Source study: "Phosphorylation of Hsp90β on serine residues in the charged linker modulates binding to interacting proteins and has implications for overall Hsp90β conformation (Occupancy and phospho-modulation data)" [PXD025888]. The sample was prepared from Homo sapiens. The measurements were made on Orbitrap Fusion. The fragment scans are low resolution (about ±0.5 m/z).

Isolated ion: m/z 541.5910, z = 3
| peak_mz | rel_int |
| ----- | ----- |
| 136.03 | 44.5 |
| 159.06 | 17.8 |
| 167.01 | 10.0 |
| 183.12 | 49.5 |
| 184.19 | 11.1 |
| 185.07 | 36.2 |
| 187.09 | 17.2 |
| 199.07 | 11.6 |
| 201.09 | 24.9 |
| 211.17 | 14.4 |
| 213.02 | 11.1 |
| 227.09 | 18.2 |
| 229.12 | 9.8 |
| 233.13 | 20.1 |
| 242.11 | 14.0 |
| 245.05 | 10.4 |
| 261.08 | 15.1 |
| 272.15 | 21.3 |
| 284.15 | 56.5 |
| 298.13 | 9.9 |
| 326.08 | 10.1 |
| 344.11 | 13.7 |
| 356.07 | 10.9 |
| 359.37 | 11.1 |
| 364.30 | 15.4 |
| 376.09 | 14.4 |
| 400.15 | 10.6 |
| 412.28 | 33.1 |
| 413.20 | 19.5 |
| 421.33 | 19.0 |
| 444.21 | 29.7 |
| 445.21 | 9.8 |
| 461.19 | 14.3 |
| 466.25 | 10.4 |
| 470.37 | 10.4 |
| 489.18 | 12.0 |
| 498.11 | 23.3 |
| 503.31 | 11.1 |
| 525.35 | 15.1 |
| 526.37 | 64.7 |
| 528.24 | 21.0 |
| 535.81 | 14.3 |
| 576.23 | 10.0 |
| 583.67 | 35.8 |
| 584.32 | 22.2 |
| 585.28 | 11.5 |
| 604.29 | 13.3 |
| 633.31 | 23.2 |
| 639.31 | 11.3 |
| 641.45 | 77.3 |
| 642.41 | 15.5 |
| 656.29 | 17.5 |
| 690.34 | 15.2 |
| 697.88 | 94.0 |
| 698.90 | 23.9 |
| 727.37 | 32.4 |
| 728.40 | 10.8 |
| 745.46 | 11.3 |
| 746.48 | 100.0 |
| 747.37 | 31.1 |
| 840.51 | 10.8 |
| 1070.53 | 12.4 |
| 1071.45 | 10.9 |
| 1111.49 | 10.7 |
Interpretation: MPLDDLDR[Label:13C(6)15N(4)]EDEVR[Label:13C(6)15N(4)] - 99%
Modified residues: a heavy SILAC label on R8 and a heavy SILAC label on R13
Elemental formula: C53[13C]12H107N11[15N]8O26S
Calculated mass: 1621.7521 Da
Error: -0.6 ppm
Explained intensity: 43%
Protein match: Nuclear pore complex protein Nup107 (NUP107, P57740)
Taxon: Homo sapiens
Order taken from the database: L6-D7, R8-E9, D10-E11
Matched peaks:
167.01,y(1)-H2O
185.07,y(1)
201.09,a(2)
229.12,b(2)
284.15,y(2)
412.28,y(6)²⁺
498.11,y(12)³⁺
526.37,y(8)²⁺
528.24,y(4)
535.81,precursor-H2O³⁺
583.67,y(9)²⁺
639.31,y(5)-H2O
641.45,y(10)²⁺
697.88,y(11)²⁺
746.48,y(12)²⁺